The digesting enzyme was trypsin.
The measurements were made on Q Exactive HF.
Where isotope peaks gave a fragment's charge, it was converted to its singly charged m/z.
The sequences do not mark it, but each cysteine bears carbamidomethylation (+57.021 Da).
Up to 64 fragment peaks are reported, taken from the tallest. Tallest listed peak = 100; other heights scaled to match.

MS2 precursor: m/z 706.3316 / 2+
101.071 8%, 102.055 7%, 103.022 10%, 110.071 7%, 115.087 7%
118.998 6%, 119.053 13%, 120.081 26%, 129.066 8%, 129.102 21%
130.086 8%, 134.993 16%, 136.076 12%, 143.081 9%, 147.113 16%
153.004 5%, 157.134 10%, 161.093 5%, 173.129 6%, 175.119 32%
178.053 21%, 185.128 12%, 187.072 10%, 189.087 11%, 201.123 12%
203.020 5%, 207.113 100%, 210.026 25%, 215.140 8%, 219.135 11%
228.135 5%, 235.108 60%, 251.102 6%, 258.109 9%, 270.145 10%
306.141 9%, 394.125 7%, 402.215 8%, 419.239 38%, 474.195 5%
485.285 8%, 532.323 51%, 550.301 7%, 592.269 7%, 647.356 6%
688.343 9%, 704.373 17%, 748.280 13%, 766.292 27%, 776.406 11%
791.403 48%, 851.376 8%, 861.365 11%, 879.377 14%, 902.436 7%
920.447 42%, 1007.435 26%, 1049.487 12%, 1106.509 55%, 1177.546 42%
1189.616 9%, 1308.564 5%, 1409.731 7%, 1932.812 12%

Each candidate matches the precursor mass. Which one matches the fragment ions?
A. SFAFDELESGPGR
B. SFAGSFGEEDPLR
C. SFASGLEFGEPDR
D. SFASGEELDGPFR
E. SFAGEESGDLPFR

It's E: SFAGEESGDLPFR. Matched b and y ions stand at 5 for A, 6 for B, 5 for C, 7 for D and 12 for E.

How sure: 0.90
Peak assignments:
207.11  a2
235.11  b2
1106.51  y10
532.32  y4
791.40  y7
920.45  y8
1177.55  y11
419.24  y3
175.12  y1
120.08  imm(F)
704.37  y6
1049.49  y9
187.07  internal-GE
258.11  internal-AGE
306.14  b3
402.22  y3-NH3
101.07  internal-AG-CO
129.07  internal-AG
102.06  imm(E)
902.44  y8-H2O
647.36  y5
474.20  b5-H2O